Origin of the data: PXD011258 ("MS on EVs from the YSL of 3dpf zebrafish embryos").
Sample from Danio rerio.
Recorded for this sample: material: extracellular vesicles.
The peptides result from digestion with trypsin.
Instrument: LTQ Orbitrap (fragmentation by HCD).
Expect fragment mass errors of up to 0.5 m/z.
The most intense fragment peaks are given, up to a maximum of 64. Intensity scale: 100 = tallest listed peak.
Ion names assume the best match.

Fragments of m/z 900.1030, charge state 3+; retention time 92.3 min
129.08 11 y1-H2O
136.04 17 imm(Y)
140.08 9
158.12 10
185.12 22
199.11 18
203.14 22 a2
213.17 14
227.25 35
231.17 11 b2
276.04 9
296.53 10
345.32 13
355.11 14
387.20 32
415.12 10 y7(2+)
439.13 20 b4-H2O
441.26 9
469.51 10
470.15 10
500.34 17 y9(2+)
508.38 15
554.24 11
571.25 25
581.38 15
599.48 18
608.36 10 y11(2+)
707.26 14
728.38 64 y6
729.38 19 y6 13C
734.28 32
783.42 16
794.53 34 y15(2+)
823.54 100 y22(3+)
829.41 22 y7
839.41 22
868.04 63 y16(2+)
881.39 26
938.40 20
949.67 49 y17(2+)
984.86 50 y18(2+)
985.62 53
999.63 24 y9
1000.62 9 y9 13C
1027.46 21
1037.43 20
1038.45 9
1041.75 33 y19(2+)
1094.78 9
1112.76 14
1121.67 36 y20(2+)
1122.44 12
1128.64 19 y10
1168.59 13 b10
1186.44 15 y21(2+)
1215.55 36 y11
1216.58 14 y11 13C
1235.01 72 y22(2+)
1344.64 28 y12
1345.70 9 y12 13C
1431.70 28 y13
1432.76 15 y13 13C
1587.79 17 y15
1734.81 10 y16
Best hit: ETPEC(cam)LAYFGVSEST(fo)GLTPEQVKK, 0.75; or ETPEC(cam)LAYFGVSES(fo)TGLTPEQVKK, 0.10
Too few site-determining ions to place the modification firmly.
Source protein: Calcium-transporting ATPase (atp2a1, Q642Z0)
Protein positions: 8-31
Protein's organism: Danio rerio
Neutral mass: 2697.287 Da